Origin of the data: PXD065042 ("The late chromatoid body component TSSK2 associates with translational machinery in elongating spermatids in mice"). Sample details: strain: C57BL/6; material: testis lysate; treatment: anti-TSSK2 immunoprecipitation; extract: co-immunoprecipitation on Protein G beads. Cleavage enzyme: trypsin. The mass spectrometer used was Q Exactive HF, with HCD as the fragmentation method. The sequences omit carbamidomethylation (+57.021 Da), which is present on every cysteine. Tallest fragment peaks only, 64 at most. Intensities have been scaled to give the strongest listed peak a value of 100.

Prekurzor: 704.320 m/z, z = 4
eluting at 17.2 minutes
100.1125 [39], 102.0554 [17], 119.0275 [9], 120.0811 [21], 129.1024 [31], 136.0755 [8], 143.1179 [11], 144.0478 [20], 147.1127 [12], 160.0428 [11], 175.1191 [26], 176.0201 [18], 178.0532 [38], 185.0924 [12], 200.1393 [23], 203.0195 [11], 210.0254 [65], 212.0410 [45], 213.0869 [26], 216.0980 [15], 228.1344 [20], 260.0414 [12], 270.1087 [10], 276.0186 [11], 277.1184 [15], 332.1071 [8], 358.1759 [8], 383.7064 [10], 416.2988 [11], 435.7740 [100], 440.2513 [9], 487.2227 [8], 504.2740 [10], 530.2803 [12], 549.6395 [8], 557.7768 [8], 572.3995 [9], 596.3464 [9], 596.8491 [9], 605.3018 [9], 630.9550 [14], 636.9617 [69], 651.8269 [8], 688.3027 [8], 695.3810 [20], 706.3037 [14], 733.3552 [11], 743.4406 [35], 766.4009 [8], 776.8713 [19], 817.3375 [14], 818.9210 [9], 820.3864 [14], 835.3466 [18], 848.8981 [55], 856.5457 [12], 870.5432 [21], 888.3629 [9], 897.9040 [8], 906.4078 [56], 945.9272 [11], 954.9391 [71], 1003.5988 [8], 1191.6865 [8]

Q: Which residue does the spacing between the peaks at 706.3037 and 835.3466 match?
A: The gap is 129.0429, which matches glutamate (E), residue mass 129.0426.

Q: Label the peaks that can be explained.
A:
m/z 175.1191: y1 +R
m/z 572.3995: y4 +LKR
m/z 530.2803: y8^2
m/z 651.8269: y10^2 +QD
m/z 733.3552: y11^2 +Y
m/z 776.8713: y12^2 +S
m/z 820.3864: y13^2 +S
m/z 848.8981: y14^2 +G
m/z 906.4078: y15^2 +D
m/z 954.9391: y16^2 +P
m/z 636.9617: y16^3
m/z 228.1344: b2 +QV
m/z 706.3037: b6
m/z 835.3466: b7 +E
m/z 897.9040: y15-NH3^2
m/z 945.9272: y16-H2O^2
m/z 358.1759: b3-NH3
m/z 487.2227: b4-NH3
m/z 817.3375: b7-H2O
m/z 200.1393: a2
m/z 185.0924: PD-CO internal
m/z 213.0869: PD internal
m/z 270.1087: PDG internal
m/z 277.1184: FE internal
m/z 332.1071: ESD internal
m/z 102.0554: immonium E
m/z 120.0811: immonium F
m/z 136.0755: immonium Y

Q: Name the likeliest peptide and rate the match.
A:
1) QVFESDEAPDGSSYQDEQDDLKRR	99%